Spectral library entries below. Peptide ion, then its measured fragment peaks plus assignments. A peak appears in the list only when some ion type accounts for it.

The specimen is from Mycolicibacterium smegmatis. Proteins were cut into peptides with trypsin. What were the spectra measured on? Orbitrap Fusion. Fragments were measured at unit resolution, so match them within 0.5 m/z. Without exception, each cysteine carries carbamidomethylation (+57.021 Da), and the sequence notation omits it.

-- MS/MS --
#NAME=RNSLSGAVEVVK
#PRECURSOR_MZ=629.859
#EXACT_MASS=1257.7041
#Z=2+
(129.10, 999) (a1 or y1-H2O), (147.10, 160) (y1)
(228.21, 101) (y2-H2O), (246.22, 145) (y2)
(343.71, 97) (b7 2+), (345.31, 48) (y3)
(393.48, 97) (b8 2+), (686.39, 131) (b7)
(687.23, 22) (b7 iso1), (757.44, 38) (a8)
(785.47, 115) (b8), (786.38, 18) (b8 iso1)
(886.57, 34) (a9), (914.51, 395) (b9)
(985.57, 93) (a10), (1013.57, 240) (b10)
(1014.49, 72) (b10 iso1), (1084.70, 81) (y11-H2O or a11)
(1112.66, 77) (b11), (1113.64, 27) (b11 iso1)
Chance of being right: 98%

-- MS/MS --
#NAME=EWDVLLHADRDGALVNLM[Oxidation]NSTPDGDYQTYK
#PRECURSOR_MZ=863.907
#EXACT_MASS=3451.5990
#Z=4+
(136.08, 123) (Imm-Y), (147.15, 194) (y1)
(270.16, 102) (y4 2+), (310.24, 83) (y2)
(411.16, 194) (y3), (413.16, 160) (b3-H2O)
(431.17, 78) (b3), (512.25, 168) (b4-H2O)
(539.22, 182) (y4), (543.69, 425) (y9 2+)
(615.31, 117) (a5), (640.35, 85) (b17 3+)
(643.21, 94) (b5), (684.31, 158) (y5-H2O)
(702.41, 130) (y5), (740.10, 367) (b13 2+)
(796.66, 300) (b14 2+), (845.97, 397) (b15 2+)
(874.42, 278) (y7), (894.02, 414) (b16-H2O 2+ or y24-H2O 3+)
(903.09, 802) (b16 2+), (989.44, 178) (y8)
(1023.53, 126) (y18 2+), (1086.47, 999) (y9)
(1087.45, 562) (y9 iso1), (1187.56, 84) (y10)
(1388.68, 57) (y12)
Chance of being right: 99%

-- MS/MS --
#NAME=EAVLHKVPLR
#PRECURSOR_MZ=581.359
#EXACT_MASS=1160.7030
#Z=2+
(158.11, 52) (y1-NH3), (173.11, 153) (a2)
(175.15, 428) (y1), (183.07, 164) (b2-H2O)
(201.07, 583) (b2), (282.22, 96) (b3-H2O)
(300.15, 430) (b3), (368.24, 165) (y3-NH3)
(375.43, 910) (y6 2+), (385.29, 585) (y3)
(386.32, 164) (y3 iso1), (431.75, 209) (y7 2+)
(481.46, 147) (y8 2+), (484.39, 611) (y4)
(485.41, 199) (y4 iso1), (516.91, 128) (y9 2+)
(572.67, 614) (p-H2O 2+), (612.49, 999) (y5)
(613.49, 417) (y5 iso1), (660.48, 74) (b6-H2O)
(678.45, 101) (b6), (749.53, 787) (y6)
(750.53, 462) (y6 iso1), (759.42, 79) (b7-H2O)
(777.47, 86) (b7), (862.64, 308) (y7)
(863.62, 172) (y7 iso1), (961.74, 69) (y8)
(962.68, 38) (y8 iso1), (987.69, 47) (b9)
Chance of being right: 99%

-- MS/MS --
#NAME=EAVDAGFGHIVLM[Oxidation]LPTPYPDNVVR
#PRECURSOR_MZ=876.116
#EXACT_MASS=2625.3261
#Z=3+
(136.08, 690) (Imm-Y), (173.12, 290) (a2)
(175.17, 573) (y1), (183.11, 340) (b2-H2O)
(187.14, 401) (y3 2+), (201.13, 609) (b2)
(387.23, 218) (a4), (486.24, 317) (b5)
(487.29, 508) (y4), (605.60, 271) (b12 2+)
(699.42, 734) (y6), (700.41, 379) (y6 iso1)
(874.10, 275) (b17-H2O 2+), (884.45, 220) (b9)
(959.58, 852) (y8), (997.57, 424) (b10)
(1042.91, 225) (y18 2+), (1060.65, 270) (y9)
(1070.75, 233) (b20 2+), (1139.61, 260) (y10-H2O)
(1157.65, 999) (y10), (1158.67, 530) (y10 iso1)
Chance of being right: 99%

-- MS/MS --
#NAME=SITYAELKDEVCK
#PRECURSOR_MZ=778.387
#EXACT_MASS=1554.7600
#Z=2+
(129.16, 354) (y1-H2O), (136.04, 241) (Imm-Y)
(147.08, 169) (y1), (173.12, 999) (a2)
(183.23, 41) (b2-H2O), (201.15, 578) (b2)
(274.23, 78) (a3), (284.12, 207) (b3-H2O)
(302.21, 279) (b3), (307.19, 405) (y2)
(406.27, 92) (y3), (447.21, 234) (b4-H2O)
(465.20, 100) (b4), (535.30, 116) (y4)
(546.57, 179) (y9 2+), (647.37, 102) (b6-H2O)
(650.33, 321) (y5), (678.50, 416) (y11 2+)
(874.45, 61) (y7-NH3), (891.59, 221) (y7)
(1002.49, 73) (y8-H2O), (1020.51, 322) (y8)
(1021.46, 139) (y8 iso1), (1091.63, 530) (y9)
(1092.57, 130) (y9 iso1), (1150.61, 59) (b10)
(1249.68, 42) (b11), (1254.74, 162) (y10)
(1255.62, 138) (y10 iso1), (1355.70, 207) (y11)
(1356.74, 128) (y11 iso1)
Chance of being right: 99%